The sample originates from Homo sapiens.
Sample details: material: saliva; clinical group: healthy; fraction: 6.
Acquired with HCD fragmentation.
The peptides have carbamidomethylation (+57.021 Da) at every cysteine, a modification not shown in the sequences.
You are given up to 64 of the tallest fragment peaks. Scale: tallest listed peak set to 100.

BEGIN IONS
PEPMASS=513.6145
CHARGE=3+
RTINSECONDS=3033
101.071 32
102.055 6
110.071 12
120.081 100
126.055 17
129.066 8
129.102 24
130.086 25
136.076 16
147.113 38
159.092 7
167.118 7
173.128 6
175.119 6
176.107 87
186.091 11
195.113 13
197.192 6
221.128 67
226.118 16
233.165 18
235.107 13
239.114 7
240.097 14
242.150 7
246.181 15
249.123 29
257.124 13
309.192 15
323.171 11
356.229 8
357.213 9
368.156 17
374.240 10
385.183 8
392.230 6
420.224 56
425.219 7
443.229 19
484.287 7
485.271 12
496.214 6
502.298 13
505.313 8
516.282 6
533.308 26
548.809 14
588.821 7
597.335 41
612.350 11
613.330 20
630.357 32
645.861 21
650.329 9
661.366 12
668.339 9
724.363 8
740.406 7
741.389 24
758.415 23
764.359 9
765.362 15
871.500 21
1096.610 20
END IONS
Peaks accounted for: immonium Q at 101.07, immonium F at 120.08, y1-H2O at 129.10, y1-NH3 at 130.09, y1 at 147.11, internal-PP-CO at 167.12, internal-PP at 195.11, a2 at 221.13, internal-PQ at 226.12, internal-QL at 242.15, y2 at 246.18, b2 at 249.12, internal-QQ at 257.12, internal-PPQ at 323.17, y3-H2O at 356.23, y3-NH3 at 357.21, y3 at 374.24, internal-QQQ at 385.18, internal-PPPQ at 420.22, b4-H2O at 425.22, b4 at 443.23, y4-H2O at 484.29, y4-NH3 at 485.27, y4 at 502.30, internal-PPPQL at 533.31, y9++ at 548.81, y10-NH3++ at 588.82, y10++ at 597.34, y5-NH3 at 613.33, y5 at 630.36, y11++ at 645.86, b6-H2O at 650.33, internal-PPPQLQ at 661.37, b6 at 668.34, y6-NH3 at 741.39, y6 at 758.42, y7 at 871.50, y9 at 1096.61
Suggested sequence: FTPPPQLQQQQVK
Estimated probability: 99%
Modified residues: none | Chemical formula: C70H111N19O20 | Calculated monoisotopic mass: 1537.8253 Da | Cleavages seen: 10 of 12 | Source protein: Small proline-rich protein 3 (SPRR3, Q9UBC9) | Species: Homo sapiens